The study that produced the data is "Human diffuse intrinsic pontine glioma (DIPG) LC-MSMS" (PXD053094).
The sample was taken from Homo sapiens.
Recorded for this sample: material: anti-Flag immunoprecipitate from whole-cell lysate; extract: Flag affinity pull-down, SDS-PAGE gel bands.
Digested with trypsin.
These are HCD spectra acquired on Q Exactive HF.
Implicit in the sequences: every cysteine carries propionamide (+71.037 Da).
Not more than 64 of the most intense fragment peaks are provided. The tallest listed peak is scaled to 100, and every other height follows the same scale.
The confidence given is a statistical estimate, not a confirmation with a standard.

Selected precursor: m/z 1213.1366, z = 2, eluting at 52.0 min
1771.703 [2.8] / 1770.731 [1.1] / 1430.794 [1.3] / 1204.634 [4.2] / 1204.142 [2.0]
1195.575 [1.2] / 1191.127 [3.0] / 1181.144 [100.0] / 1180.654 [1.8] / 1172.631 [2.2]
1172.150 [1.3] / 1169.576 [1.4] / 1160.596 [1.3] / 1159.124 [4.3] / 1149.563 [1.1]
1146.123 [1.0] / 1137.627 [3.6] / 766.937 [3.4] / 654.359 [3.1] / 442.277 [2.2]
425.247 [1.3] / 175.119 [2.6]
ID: no confident match